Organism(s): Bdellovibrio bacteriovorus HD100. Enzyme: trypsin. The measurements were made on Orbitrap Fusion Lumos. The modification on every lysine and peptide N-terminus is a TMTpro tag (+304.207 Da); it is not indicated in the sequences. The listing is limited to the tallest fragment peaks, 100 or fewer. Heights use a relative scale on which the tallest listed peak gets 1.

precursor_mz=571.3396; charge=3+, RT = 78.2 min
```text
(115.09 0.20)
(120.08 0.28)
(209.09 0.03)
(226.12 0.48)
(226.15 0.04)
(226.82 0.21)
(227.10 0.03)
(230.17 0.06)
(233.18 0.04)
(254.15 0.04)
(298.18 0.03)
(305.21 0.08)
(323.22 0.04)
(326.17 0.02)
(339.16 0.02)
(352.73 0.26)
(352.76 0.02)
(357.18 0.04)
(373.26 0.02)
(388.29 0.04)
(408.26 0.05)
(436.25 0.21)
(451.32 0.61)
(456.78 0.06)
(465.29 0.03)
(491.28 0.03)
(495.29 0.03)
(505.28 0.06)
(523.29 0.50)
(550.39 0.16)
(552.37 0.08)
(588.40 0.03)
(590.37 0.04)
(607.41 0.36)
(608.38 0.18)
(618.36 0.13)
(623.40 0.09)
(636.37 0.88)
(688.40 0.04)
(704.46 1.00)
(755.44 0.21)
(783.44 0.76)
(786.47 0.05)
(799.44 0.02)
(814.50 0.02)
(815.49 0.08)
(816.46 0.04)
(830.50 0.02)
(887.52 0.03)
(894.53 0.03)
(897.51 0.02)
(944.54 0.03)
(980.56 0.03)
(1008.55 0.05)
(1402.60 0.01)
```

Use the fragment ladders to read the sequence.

Precursor neutral mass is 1710.997 Da (m/z 571.3396, charge state 3+).

y-ion series, C-terminus onward, starting at 19.018 (water plus a proton):
y1 451.32: +432.30 = K(+304.21)
y2 550.39: +99.07 = V
y3 607.41: +57.02 = G
y4 704.46: +97.05 = P
From the last y ion to the intact peptide (MH+): 1007.54 = a gap (residues unknown)

Start at 1.007 (a proton) and follow the b series from the N-terminus:
b1 436.25: +435.24 = M with the terminal +304.21
b2 523.29: +87.04 = S
b3 636.37: +113.08 = L/I
b4 783.44: +147.07 = F
b6 1008.55: +225.11 = tentatively P + Q, order unknown

That gives MSLF[225.11]PGVK; these steps do not settle the rest. Leu and Ile weigh the same, so both are written L.

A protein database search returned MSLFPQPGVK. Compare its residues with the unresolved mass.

225.11: PQ, 225.111 by calculation
The whole peptide comes to 1710.999 Da, against 1710.997 measured.

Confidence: 99%
What each peak is:
imm. F: 120.08
int. PQ: 226.12
int. PGV: 254.15
intact tag: 305.21
y4^2+: 352.73
a1: 408.26
b1: 436.25
y1: 451.32
y6-NH3^2+: 456.78
y6^2+: 465.29
a2: 495.29
b2-H2O: 505.28
b2: 523.29
y2: 550.39
y3: 607.41
a3: 608.38
b3-H2O: 618.36
b3: 636.37
y4: 704.46
a4: 755.44
b4: 783.44
y5-NH3: 815.49
a6: 980.56
b6: 1008.55